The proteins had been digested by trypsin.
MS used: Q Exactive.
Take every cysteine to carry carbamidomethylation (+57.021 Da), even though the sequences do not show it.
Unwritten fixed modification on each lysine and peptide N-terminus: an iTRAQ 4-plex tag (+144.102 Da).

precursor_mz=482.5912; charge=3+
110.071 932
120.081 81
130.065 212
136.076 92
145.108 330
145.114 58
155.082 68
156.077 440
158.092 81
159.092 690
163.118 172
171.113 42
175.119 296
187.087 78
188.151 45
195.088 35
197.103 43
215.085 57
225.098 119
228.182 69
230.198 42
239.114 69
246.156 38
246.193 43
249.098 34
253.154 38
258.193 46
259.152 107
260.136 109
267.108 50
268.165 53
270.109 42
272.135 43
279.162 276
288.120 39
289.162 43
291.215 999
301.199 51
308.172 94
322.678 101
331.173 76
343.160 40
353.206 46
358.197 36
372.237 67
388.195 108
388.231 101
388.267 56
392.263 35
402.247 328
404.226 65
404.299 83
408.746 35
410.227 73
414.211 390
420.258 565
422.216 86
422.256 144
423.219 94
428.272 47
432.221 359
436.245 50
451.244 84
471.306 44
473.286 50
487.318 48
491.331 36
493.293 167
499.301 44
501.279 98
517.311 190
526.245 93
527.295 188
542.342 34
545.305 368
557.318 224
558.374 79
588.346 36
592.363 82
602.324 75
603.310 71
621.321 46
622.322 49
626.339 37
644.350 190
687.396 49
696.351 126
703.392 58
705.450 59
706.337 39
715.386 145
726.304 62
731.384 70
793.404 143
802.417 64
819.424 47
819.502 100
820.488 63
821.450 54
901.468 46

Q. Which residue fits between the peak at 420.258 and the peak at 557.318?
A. The spacing of 137.060 matches histidine (H), whose residue mass is 137.059.

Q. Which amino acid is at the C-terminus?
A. The residue is lysine (K).

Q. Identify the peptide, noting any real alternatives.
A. DATLWASHEK [near certain]

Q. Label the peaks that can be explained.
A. 291.215 y1, 420.258 y2, 557.318 y3, 279.162 y3^2, 644.350 y4, 322.678 y4^2, 715.386 y5, 358.197 y5^2, 901.468 y6, 260.136 b1, 331.173 b2, 432.221 b3, 545.305 b4, 731.384 b5, 802.417 b6, 402.247 y2-H2O, 626.339 y4-H2O, 414.211 b3-H2O, 527.295 b4-H2O, 404.226 a3, 517.311 a4, 703.392 a5, 197.103 int. SH-CO, 225.098 int. SH, 239.114 int. HE-CO, 249.098 int. HE-H2O, 267.108 int. HE, 110.071 imm(H), 159.092 imm(W), 145.108 tag ion

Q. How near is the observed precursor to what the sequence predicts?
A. The calculated value is m/z 482.5924, and the resulting error is -2.5 ppm.